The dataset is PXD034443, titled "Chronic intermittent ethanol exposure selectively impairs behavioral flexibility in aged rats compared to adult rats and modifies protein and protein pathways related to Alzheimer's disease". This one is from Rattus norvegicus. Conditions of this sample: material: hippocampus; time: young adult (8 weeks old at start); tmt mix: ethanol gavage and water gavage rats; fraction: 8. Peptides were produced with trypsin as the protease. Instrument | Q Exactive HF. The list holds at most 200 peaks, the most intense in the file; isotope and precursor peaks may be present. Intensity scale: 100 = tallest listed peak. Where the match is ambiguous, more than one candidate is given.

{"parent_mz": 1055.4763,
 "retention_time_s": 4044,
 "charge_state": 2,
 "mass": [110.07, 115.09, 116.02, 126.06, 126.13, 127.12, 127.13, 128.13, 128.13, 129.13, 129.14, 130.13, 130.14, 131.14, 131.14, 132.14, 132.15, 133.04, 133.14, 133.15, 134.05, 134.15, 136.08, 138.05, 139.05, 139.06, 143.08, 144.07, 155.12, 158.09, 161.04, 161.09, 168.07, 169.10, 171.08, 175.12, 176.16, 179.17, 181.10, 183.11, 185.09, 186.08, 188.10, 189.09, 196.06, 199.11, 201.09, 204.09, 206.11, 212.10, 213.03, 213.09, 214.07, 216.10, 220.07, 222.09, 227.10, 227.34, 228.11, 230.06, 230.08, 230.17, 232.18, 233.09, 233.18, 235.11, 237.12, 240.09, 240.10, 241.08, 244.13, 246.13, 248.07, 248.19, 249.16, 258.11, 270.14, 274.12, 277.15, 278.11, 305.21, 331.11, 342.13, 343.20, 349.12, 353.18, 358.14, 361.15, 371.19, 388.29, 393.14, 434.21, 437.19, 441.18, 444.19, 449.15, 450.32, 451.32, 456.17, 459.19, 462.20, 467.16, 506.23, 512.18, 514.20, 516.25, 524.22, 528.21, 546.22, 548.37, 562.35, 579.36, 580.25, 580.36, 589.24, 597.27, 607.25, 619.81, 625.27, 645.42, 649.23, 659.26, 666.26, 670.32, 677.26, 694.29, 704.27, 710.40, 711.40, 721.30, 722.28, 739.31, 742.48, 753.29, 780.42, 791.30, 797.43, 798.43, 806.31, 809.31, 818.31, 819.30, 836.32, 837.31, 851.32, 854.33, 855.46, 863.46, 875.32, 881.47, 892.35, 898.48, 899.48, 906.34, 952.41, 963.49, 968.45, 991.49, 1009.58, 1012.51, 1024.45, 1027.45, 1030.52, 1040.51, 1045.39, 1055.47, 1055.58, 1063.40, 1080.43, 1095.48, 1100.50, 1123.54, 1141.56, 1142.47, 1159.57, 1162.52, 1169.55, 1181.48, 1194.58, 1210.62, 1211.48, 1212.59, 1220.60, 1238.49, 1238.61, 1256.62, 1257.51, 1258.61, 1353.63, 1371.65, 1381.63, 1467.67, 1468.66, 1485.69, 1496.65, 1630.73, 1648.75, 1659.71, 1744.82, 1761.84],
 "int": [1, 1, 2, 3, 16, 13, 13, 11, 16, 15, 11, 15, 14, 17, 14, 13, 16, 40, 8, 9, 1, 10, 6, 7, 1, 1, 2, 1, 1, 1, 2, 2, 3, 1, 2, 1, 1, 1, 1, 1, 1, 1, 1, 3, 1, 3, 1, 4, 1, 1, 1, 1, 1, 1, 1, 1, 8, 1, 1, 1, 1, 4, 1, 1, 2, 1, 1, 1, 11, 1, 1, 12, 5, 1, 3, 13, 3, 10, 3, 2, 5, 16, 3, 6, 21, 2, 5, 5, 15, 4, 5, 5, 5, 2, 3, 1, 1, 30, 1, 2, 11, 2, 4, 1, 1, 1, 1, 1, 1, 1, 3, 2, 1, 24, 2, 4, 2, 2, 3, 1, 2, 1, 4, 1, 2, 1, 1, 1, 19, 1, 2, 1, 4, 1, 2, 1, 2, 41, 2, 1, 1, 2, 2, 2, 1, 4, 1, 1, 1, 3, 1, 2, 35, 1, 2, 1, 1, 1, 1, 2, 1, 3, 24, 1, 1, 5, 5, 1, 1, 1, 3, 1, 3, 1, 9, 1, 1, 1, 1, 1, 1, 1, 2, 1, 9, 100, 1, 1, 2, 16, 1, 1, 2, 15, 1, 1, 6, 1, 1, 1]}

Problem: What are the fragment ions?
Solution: 451.32: y1; 580.36: y2; 711.40: y3; 798.43: y4; 899.48: y5; 1030.52: y6; 1159.57: y7; 1256.62: y8; 1371.65: y9; 1485.69: y10; 1648.75: y11; 1761.84: y12; 189.09: b2; 349.12: b3; 462.20: b4; 625.27: b5; 739.31: b6; 854.33: b7; 1080.43: b9; 1211.48: b10; 562.35: y2-H2O; 780.42: y4-H2O; 881.47: y5-H2O; 1012.51: y6-H2O; 1141.56: y7-H2O; 1238.61: y8-H2O; 619.81: y8-H2O++; 1353.63: y9-H2O; 1467.67: y10-H2O; 1468.66: y10-NH3; 1630.73: y11-H2O; 1744.82: y12-NH3; 171.08: b2-H2O; 331.11: b3-H2O; 444.19: b4-H2O; 607.25: b5-H2O; 721.30: b6-H2O; 722.28: b6-NH3; 836.32: b7-H2O; 837.31: b7-NH3; 1063.40: b9-NH3; 161.09: a2; 434.21: a4; 597.27: a5; 1055.47: prec++; 185.09: internal DP-CO; 199.11: internal PE-CO; 213.09: internal DP; 220.07: internal SC[Carbamidomethyl]-CO; 227.10: internal PE; 230.06: internal SC[Carbamidomethyl]-H2O; 230.08: internal ND; 233.09: internal MT; 246.13: internal C[Carbamidomethyl]L-CO; 248.07: internal SC[Carbamidomethyl]; 249.16: internal LY-CO; 274.12: internal C[Carbamidomethyl]L; 277.15: internal LY; 278.11: internal YN; 358.14: internal PEM; 361.15: internal SC[Carbamidomethyl]L; 393.14: internal YND; 437.19: internal C[Carbamidomethyl]LY; 456.17: internal NDPE; 459.19: internal PEMT; 506.23: internal LYND; 524.22: internal SC[Carbamidomethyl]LY; 546.22: internal PEMTS; 677.26: internal PEMTSM; 133.04: immonium C(cam); 136.08: immonium Y; 305.21: tag ion; 126.13: reporter ion; 127.12: reporter ion; 127.13: reporter ion; 128.13: reporter ion; 128.13: reporter ion; 129.13: reporter ion; 129.14: reporter ion; 130.13: reporter ion; 130.14: reporter ion; 131.14: reporter ion; 131.14: reporter ion; 132.14: reporter ion; 132.15: reporter ion; 133.14: reporter ion; 133.15: reporter ion; 134.15: reporter ion; 134.05: immonium C(cam) iso1; 228.11: internal PE iso1

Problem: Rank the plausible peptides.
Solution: TSC[Carbamidomethyl]LYNDPEMTSMEK[TMTpro]
Est. probability: 99%